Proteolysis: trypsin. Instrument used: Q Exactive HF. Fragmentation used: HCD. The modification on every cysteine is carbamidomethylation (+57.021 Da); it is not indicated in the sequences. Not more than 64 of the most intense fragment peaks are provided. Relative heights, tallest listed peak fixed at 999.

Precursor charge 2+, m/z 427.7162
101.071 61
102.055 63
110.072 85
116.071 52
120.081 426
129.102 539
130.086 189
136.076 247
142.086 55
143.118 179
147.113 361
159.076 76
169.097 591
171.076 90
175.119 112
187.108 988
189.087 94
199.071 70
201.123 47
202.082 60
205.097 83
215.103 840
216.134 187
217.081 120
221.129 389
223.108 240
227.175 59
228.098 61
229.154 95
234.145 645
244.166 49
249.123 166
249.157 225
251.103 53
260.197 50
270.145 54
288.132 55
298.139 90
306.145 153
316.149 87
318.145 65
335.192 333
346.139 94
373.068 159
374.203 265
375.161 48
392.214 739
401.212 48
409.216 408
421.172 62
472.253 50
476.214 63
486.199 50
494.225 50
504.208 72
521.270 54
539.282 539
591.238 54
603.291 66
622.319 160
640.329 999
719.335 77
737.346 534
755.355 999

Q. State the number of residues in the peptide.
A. Length: 8 residues.

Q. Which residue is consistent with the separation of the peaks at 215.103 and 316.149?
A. The difference is 101.046, which corresponds to threonine (T), residue mass 101.048.

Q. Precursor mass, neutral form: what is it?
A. In daltons, 853.418, from (m/z − 1.00728) × 2.

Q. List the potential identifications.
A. VDTFGTSK (prob. 99%)

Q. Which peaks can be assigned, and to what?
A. F immonium 120.081; y1-H2O 129.102; y1-NH3 130.086; y1 147.113; internal GT 159.076; internal TS-H2O 171.076; a2 187.108; internal TS 189.087; internal DT-H2O 199.071; internal FG 205.097; b2 215.103; y2-H2O 216.134; internal DT 217.081; internal TF-CO 221.129; y2 234.145; internal TF 249.123; y5^2+ 270.145; internal TFG-H2O 288.132; b3-H2O 298.139; internal TFG 306.145; b3 316.149; y3 335.192; y4-H2O 374.203; y4 392.214; internal DTFG 421.172; y5-H2O 521.270; y5 539.282; y6-H2O 622.319; y6 640.329; y7-H2O 737.346; y7 755.355

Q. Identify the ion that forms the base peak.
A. m/z 640.329 is due to y6, that is, the last 6 residues (TFGTSK), charge 1+.